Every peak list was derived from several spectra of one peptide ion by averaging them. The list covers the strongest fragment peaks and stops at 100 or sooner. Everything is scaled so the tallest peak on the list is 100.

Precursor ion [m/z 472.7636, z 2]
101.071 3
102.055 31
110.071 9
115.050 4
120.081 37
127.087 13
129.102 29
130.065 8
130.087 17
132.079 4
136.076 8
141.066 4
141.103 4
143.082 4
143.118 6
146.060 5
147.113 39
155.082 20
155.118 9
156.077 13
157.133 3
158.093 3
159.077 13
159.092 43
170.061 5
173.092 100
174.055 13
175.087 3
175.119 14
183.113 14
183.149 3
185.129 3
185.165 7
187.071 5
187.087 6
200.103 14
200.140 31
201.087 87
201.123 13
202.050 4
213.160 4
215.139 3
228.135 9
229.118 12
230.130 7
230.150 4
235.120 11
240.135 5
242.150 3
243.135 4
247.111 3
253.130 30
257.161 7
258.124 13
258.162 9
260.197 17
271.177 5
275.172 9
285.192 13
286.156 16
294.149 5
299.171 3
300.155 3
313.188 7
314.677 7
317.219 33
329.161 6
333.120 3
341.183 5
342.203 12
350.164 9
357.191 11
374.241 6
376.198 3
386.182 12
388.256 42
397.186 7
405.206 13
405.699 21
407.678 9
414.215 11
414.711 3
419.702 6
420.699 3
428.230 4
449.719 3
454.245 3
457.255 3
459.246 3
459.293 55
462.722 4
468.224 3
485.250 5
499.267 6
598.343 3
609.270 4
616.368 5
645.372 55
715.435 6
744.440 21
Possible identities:
- AEVWAAGLK [secure]
Calculated monoisotopic mass: 943.5127 Da
Intensity explained: 57%
Bond coverage: 7 of 8
Protein: Putative outer membrane porin protein NmpC (nmpC, P21420)
Organism: Escherichia coli
Stretches of unproven order: A1-E2
What each peak is: 173.092 a2 | 201.087 b2 | 459.293 y5 | 645.372 y6 | 159.092 imm W | 388.256 y4 | 147.113 y1 | 317.219 y3 | 102.055 imm E | 129.102 y1-18 | 744.440 y7 | 130.087 y1-17 | 260.197 y2 | 286.156 internal-VW | 200.103 internal-AAG | 201.123 internal-EV-28 | 258.124 internal-WA | 229.118 internal-EV | 386.182 internal-WAAG | 357.191 internal-VWA | 258.162 internal-VW-28 | 230.130 internal-WA-28 | 313.188 internal-AAGL | 314.677 y6-17^2+ | 329.161 internal-WAA | 230.150 y5^2+ | 428.230 internal-VWAA | 143.082 internal-AA | 242.150 internal-AGL | 300.155 b3 | 468.224 b4-18

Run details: This sample is of Escherichia coli origin. Fragmentation mode: HCD.